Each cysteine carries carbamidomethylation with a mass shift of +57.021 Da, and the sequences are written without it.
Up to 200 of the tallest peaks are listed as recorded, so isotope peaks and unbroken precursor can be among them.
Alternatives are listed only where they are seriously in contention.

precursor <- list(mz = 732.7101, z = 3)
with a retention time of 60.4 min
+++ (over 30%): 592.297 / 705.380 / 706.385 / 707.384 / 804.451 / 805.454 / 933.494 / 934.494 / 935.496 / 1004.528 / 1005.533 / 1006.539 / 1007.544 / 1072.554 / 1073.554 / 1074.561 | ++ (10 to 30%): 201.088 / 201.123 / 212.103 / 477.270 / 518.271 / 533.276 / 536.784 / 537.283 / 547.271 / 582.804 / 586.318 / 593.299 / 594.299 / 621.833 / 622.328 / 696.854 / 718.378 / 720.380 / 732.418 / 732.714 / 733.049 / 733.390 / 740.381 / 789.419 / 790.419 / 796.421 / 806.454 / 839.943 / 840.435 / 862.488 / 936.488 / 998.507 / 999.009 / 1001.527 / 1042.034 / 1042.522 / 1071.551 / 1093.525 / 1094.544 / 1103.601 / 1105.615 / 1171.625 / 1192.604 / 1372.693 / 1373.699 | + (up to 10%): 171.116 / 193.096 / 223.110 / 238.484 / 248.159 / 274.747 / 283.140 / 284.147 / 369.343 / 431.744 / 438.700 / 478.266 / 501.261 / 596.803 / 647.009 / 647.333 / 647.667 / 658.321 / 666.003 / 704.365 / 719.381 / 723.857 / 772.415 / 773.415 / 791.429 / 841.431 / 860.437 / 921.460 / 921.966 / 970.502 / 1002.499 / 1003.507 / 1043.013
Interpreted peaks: nothing assigned
Sequence: no confident match

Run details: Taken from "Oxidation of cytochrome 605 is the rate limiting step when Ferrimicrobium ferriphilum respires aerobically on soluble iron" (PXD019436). The sample originates from Ferrimicrobium acidiphilum DSM 19497. Experimental condition: strain: DSM 19497; material: cells. The protease here was trypsin. The measurements used Orbitrap Fusion as the mass spectrometer and HCD for fragmentation.